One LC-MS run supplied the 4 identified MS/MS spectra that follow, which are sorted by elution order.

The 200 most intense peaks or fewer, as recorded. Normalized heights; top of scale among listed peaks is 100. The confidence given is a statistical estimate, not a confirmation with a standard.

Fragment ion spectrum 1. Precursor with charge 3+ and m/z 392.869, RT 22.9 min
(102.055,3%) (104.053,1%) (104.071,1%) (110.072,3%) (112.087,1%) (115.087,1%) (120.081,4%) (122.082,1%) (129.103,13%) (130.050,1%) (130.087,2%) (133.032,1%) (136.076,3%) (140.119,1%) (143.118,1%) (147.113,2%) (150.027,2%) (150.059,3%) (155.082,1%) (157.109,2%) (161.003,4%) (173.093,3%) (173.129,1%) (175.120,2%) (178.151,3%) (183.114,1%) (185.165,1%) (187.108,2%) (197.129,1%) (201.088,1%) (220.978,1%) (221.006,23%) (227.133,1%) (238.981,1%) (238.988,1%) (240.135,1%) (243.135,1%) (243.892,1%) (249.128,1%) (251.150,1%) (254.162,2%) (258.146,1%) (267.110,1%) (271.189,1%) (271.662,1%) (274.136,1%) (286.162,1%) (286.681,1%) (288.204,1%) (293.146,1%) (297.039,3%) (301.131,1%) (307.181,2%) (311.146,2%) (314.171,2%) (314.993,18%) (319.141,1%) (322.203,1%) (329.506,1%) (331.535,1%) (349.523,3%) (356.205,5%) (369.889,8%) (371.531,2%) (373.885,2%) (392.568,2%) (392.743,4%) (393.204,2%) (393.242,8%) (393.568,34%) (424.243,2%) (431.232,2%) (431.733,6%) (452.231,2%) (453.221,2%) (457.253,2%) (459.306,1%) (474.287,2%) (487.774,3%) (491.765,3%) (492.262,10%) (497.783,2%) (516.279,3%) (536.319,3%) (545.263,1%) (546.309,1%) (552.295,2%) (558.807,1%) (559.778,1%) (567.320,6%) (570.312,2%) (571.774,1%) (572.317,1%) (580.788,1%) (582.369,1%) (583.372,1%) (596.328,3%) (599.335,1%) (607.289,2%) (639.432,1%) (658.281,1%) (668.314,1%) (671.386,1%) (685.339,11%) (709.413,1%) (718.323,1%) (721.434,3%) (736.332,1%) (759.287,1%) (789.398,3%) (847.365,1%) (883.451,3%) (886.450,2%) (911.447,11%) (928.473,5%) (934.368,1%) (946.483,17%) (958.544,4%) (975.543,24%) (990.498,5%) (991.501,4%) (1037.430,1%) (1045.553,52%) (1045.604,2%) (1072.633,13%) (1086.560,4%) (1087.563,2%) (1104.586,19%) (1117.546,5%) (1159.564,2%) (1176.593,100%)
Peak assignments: y1 +M at 150.059, y2 +V at 249.128, y4 +SR at 492.262, y5 +D at 607.289, y6 +E at 736.332, b2^2 +RR at 157.109, b4 +QE at 570.312, b5 +D at 685.339, b7 +SR at 928.473, y6-18 at 718.323, y7-17 at 847.365, b3-17 at 424.243, b5-17 at 668.314, b7-17 at 911.447, precursor at 1176.593, immonium E at 102.055, immonium M at 104.053, immonium R-17 at 112.087
Peptide candidates:
#1 RRQEDSRVM - 0.90

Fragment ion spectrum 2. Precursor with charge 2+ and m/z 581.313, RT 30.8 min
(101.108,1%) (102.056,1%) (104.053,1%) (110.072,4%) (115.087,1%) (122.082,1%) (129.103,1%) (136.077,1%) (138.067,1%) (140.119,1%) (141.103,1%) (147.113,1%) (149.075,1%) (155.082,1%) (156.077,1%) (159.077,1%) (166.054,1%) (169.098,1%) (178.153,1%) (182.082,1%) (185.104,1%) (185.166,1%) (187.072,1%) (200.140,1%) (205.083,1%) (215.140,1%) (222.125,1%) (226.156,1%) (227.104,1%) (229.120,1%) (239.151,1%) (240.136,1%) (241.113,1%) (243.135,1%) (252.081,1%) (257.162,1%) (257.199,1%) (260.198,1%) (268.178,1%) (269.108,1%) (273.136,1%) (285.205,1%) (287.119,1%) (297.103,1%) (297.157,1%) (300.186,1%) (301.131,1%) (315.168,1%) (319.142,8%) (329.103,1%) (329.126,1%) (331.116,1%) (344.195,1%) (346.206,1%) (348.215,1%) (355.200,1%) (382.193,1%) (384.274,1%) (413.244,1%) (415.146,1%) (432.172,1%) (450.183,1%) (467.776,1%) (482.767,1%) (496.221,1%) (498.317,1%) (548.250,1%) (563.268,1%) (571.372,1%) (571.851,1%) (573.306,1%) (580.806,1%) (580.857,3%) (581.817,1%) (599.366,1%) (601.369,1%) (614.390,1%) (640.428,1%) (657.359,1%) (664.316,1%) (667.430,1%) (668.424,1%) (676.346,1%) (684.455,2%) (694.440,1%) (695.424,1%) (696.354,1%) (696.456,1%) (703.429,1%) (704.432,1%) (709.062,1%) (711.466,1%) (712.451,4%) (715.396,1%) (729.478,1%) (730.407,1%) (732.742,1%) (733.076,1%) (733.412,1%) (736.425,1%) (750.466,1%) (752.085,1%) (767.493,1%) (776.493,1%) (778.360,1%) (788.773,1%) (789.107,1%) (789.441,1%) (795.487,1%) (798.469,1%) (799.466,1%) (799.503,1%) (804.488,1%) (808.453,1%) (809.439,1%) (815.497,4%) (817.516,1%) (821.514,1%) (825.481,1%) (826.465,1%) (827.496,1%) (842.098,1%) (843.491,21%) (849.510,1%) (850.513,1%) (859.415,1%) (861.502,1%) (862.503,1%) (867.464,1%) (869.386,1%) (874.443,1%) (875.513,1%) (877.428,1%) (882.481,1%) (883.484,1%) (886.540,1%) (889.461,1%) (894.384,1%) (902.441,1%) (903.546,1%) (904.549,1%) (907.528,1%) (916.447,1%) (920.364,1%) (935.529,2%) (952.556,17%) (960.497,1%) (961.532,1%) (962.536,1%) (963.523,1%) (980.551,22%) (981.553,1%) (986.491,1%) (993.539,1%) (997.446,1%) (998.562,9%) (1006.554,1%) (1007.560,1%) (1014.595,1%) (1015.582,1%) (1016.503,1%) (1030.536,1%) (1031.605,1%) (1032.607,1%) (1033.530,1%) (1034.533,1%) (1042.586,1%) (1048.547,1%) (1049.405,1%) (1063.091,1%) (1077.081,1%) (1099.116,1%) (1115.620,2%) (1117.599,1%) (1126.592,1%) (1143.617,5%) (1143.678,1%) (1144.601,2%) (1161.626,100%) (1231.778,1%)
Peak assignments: y1 +Y at 182.082, y2 +H at 319.142, y3 +M at 450.183, y4 +L at 563.268, y5 +T at 664.316, y6 +N at 778.360, y7 +V at 877.428, y8 +R at 1033.530, b2 +KR at 285.205, b3 +V at 384.274, b4 +N at 498.317, b5 +T at 599.366, b5^2 at 300.186, b6 +L at 712.451, b7 +M at 843.491, b8 +H at 980.551, y2-18 at 301.131, y3-18 at 432.172, y7-18 at 859.415, y8-17 at 1016.503, b2-17 at 268.178, b6-18 at 694.440, b6-17 at 695.424, b6-17^2 at 348.215, b7-18 at 825.481, b7-17 at 826.465, b7-18^2 at 413.244, b8-18 at 962.536, b8-17 at 963.523, a1 at 101.108, a5 at 571.372, a6 at 684.455, a7 at 815.497, a8 at 952.556, precursor at 1161.626, internal VNT-18 at 297.157, internal VNT at 315.168, internal LMH at 382.193, immonium M at 104.053, immonium H at 110.072, immonium Y at 136.077, b8 isotope at 981.553, y8 isotope at 1034.533
Peptide candidates:
#1 KRVNTLMHY - 0.90

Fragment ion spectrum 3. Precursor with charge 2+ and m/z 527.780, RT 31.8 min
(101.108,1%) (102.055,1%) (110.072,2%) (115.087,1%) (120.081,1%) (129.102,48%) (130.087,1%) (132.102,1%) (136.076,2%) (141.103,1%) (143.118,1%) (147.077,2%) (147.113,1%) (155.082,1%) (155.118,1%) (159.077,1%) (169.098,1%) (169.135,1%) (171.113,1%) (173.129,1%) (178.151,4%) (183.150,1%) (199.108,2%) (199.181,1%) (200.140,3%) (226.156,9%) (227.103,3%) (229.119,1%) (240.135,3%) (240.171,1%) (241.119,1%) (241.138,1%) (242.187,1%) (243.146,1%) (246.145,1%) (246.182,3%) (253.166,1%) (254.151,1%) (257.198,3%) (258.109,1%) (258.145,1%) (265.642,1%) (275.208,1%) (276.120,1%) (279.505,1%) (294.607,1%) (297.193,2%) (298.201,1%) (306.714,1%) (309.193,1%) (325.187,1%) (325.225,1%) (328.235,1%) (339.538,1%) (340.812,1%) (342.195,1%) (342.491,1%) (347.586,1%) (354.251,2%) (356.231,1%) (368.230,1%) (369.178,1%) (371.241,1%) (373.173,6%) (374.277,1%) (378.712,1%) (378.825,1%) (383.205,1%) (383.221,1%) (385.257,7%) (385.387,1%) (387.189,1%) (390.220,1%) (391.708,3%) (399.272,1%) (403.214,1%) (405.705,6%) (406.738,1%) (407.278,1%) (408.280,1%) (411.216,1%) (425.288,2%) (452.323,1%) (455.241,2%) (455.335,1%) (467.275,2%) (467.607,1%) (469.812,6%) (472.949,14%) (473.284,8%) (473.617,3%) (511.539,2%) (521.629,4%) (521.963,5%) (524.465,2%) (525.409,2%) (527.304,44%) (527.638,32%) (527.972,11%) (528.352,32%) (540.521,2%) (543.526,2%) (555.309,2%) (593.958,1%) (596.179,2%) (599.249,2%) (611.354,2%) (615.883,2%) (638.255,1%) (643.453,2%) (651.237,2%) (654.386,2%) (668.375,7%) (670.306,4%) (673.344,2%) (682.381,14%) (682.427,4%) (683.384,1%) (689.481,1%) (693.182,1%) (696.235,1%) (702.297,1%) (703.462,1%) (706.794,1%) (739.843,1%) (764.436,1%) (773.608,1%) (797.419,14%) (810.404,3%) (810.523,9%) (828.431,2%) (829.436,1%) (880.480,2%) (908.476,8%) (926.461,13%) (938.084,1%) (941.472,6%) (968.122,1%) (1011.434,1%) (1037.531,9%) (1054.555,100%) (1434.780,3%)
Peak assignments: y1 +L at 132.102, y3 +PR at 385.257, y5 +PE at 611.354, y6 +G at 668.375, y7 +E at 797.419, y8 +E at 926.461, b2 +KE at 258.145, b3 +E at 387.189, b6 +GPE at 670.306, y3-17 at 368.230, b2-18 at 240.135, b2-17 at 241.119, b3-18 at 369.178, a1 at 101.108, precursor at 1054.555, immonium E at 102.055, b2-18 isotope at 241.138
Peptide candidates:
#1 KEEGPEPRL - 0.90

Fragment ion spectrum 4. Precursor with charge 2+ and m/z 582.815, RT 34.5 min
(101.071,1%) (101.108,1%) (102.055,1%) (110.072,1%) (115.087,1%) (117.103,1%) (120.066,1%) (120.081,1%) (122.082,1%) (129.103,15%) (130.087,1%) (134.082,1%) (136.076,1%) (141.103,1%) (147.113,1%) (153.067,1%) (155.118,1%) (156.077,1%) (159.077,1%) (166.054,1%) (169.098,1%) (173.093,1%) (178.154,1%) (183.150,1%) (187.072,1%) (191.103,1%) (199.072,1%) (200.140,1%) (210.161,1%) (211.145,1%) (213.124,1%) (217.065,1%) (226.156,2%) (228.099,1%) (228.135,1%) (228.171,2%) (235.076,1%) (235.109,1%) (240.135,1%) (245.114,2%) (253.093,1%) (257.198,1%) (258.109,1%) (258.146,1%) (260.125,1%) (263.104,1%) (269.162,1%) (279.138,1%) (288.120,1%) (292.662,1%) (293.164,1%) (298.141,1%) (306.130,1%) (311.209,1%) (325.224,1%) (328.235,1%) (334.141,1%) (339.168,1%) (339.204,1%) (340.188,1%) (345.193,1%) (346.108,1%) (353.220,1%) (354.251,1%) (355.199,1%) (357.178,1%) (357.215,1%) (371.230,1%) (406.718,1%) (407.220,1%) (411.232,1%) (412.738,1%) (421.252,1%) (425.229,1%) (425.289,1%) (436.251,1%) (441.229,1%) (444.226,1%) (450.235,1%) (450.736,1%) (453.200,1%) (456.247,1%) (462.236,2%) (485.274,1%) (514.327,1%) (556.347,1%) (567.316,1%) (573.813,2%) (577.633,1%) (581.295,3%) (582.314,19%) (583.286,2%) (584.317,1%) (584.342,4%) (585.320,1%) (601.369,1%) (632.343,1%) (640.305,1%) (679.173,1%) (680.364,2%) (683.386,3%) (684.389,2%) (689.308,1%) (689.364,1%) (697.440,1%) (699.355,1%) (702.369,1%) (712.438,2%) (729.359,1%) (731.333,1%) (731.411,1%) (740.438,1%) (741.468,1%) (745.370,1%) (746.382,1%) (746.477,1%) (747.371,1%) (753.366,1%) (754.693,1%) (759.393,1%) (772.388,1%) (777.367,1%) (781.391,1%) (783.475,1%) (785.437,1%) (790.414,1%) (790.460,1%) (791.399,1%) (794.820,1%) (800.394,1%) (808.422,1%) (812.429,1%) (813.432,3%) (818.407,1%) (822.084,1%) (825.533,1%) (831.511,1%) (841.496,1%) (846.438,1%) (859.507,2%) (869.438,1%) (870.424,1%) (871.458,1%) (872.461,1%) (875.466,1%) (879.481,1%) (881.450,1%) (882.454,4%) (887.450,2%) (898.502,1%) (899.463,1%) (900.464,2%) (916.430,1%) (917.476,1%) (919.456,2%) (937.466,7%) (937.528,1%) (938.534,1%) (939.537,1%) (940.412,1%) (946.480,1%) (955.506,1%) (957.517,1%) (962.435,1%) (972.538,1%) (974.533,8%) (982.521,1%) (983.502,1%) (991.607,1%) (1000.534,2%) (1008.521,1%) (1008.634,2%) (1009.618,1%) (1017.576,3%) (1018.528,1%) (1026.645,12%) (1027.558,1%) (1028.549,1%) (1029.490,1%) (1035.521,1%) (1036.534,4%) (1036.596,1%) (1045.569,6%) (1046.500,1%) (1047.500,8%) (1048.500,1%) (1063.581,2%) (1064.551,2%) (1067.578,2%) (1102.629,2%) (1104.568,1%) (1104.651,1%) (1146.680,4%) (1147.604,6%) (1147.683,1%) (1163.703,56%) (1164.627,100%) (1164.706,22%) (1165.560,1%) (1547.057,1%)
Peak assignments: y1 +T at 120.066, y2 +A at 191.103, y3 +D at 306.130, y4 +F at 453.200, y6 +VK at 680.364, y7 +Q at 808.422, y8 +E at 937.466, y9 +V at 1036.534, b2 +KV at 228.171, b3 +E at 357.215, b4 +Q at 485.274, b6 +VK at 712.438, b7 +F at 859.507, b8 +D at 974.533, b9 +A at 1045.569, y1-18 at 102.055, y2-18 at 173.093, y3-18 at 288.120, y7-18 at 790.414, y7-17 at 791.399, y8-18 at 919.456, y9-18 at 1018.528, b2-18 at 210.161, b2-17 at 211.145, b3-18 at 339.204, b3-17 at 340.188, b5-17 at 567.316, b7-18 at 841.496, b7-18^2 at 421.252, b9-18 at 1027.558, a1 at 101.108, a7 at 831.511, a9 at 1017.576, precursor-18^2 at 573.813, precursor at 1164.627, immonium Q at 101.071, immonium F at 120.081
Peptide candidates:
#1 KVEQVKFDAT - 0.90

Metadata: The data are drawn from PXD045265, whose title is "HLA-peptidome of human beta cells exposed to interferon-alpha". Derived from Homo sapiens. The sample: strain: ECN90 beta-cell line; material: pancreatic beta cells; treatment: interferon-alpha; fraction: odd HPLC fractions pool. Note that the peptides were measured with no protease digestion. Instrument = Q Exactive HF.